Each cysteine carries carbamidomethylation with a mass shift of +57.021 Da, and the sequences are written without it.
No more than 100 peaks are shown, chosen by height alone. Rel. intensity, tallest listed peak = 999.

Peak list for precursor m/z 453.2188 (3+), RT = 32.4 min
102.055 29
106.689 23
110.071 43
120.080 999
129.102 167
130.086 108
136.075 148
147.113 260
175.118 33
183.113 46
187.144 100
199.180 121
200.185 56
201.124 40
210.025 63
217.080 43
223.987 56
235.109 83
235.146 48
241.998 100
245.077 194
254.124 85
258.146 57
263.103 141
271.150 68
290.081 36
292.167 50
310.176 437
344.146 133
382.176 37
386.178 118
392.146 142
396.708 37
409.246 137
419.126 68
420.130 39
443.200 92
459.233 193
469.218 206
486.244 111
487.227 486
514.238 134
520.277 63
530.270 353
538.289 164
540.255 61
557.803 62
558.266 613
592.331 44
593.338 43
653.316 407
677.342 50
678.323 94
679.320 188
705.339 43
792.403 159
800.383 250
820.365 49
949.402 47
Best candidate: NRDTAFDEVYK
Certainty: 99%
PTMs: none
Monoisotopic mass: 1356.6310 Da
Precursor mass error: +2.6 ppm
Explained intensity: 78%
Backbone bonds with an ion: 9 of 10
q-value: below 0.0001
From protein: Glutamate/leucine/phenylalanine/valine dehydrogenase family protein (TGME49_249390, S8EVN8)
Residues: 704-714
Species: Toxoplasma gondii
Observed mass: 1356.635 Da
Residues whose order the peaks leave open: N1-R2
What each peak is: 102.055: imm(E), 120.080: imm(F), 129.102: y1-H2O, 130.086: y1-NH3, 136.075: imm(Y), 147.113: y1, 235.109: b4-H2O++, 245.077: int DE, 254.124: b2-NH3, 263.103: int FD, 271.150: b2, 292.167: y2-H2O, 310.176: y2, 344.146: int DEV, 386.178: b3, 392.146: int FDE, 409.246: y3, 459.233: a4, 469.218: b4-H2O, 487.227: b4, 520.277: y4-H2O, 530.270: a5, 538.289: y4, 540.255: b5-H2O, 558.266: b5, 653.316: y5, 677.342: a6, 679.320: precursor++, 705.339: b6, 800.383: y6, 820.365: b7, 949.402: b8

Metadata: Sample organism: Toxoplasma gondii ME49. Sample conditions: strain: ME49; extract: in-gel tryptic digest. The proteins underwent trypsin digestion. Instrument of acquisition: Orbitrap Eclipse.